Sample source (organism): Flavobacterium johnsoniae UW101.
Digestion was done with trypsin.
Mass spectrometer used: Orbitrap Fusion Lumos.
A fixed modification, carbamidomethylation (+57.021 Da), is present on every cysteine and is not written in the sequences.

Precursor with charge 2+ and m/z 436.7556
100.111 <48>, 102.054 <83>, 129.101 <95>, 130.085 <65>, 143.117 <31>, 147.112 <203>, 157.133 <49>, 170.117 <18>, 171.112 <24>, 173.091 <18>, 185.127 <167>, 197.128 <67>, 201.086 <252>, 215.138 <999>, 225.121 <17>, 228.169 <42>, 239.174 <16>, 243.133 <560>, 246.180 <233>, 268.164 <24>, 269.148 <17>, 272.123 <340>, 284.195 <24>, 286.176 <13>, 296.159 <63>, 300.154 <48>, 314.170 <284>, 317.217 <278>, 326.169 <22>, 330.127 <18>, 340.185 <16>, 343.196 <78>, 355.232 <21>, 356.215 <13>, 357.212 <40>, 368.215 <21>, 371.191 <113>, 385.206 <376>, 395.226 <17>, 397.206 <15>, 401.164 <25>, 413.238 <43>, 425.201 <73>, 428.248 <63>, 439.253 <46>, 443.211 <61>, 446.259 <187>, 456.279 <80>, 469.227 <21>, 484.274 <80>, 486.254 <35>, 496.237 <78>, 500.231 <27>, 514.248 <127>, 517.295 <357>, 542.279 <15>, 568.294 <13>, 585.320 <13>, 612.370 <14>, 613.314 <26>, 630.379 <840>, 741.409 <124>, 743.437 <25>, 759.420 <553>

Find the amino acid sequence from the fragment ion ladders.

A precursor at m/z 436.7556 with charge 2+ means a neutral mass of 871.497 Da.

Starting from water plus a proton (19.018), the y series reads from the C-terminus:
y1 147.112: +128.094 = K
y2 246.180: +99.068 = V
y3 317.217: +71.037 = A
y4 446.259: +129.042 = E
y5 517.295: +71.036 = A
y6 630.379: +113.084 = L/I
y7 759.420: +129.041 = E
Beyond the last y ion, up to the whole peptide (MH+): 113.08 = L/I

In the b series, reading runs from the N-terminus and begins at a proton (1.007):
b2 243.133: +242.126 = maybe E + L/I, or K + N; order not shown
b3 356.215: +113.082 = L/I

The matched peptide reads IELAEAVK and has a calculated mass of 871.501 Da. The steps do not tell L from I, so the letters chosen there are not shown by the ladders.

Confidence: confident
Assignments: 147.112 is y1 | 246.180 is y2 | 317.217 is y3 | 446.259 is y4 | 517.295 is y5 | 630.379 is y6 | 759.420 is y7 | 243.133 is b2 | 356.215 is b3 | 129.101 is y1-H2O | 130.085 is y1-NH3 | 228.169 is y2-H2O | 428.248 is y4-H2O | 612.370 is y6-H2O | 741.409 is y7-H2O | 225.121 is b2-H2O | 215.138 is a2 | 143.117 is AV-CO internal | 157.133 is LA-CO internal | 171.112 is AV internal | 173.091 is AE-CO internal | 185.127 is LA internal | 201.086 is AE internal | 272.123 is AEA internal | 296.159 is ELA-H2O internal | 300.154 is EAV internal | 314.170 is ELA internal | 371.191 is AEAV internal | 385.206 is LAEA internal | 443.211 is ELAE internal | 102.054 is immonium E